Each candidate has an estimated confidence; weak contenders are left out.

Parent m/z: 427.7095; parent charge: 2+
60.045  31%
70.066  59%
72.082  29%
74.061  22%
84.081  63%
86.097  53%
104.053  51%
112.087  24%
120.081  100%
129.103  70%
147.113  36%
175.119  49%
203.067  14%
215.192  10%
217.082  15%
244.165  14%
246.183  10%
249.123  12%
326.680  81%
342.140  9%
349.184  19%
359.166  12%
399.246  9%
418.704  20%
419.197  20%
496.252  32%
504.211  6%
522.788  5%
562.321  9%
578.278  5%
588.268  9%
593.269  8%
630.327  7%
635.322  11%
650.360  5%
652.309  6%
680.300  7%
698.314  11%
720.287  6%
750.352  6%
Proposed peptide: SDRFSSR
Est. probability: 98%
Calculated mass: 853.4042 Da
Mass error: +0.3 ppm
Share of listed intensity explained: 46%
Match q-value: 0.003
Protein: Serine/arginine-rich splicing factor 5 (Srsf5, O35326)
Neutral mass: 853.404 Da
Order taken from the database: S1-D2
Explained peaks:
60.045  31% (a1)
70.066  59% (?)
72.082  29% (?)
74.061  22% (?)
84.081  63% (?)
86.097  53% (?)
104.053  51% (?)
112.087  24% (R-NH3 immonium)
120.081  100% (F immonium)
129.103  70% (?)
147.113  36% (?)
175.119  49% (y1)
203.067  14% (b2)
215.192  10% (?)
217.082  15% (?)
244.165  14% (?)
246.183  10% (?)
249.123  12% (?)
326.680  81% (y5++)
342.140  9% (b3-NH3)
349.184  19% (y3)
359.166  12% (b3)
399.246  9% (?)
418.704  20% (precursor-H2O++)
419.197  20% (precursor-NH3++)
496.252  32% (y4)
504.211  6% (?)
522.788  5% (?)
562.321  9% (?)
578.278  5% (?)
588.268  9% (?)
593.269  8% (b5)
630.327  7% (?)
635.322  11% (y5-NH3)
650.360  5% (?)
652.309  6% (a6)
680.300  7% (b6)
698.314  11% (?)
720.287  6% (?)
750.352  6% (y6-NH3)

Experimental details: Sample: Mus musculus. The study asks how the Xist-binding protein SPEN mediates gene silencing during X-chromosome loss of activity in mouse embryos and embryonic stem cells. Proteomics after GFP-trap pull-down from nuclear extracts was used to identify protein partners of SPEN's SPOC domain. Sample conditions: material: nuclear extract; extract: GFP-trap immunoprecipitate. The digestion used trypsin. Peptides were fragmented with HCD and the spectra were recorded on Q Exactive HF-X.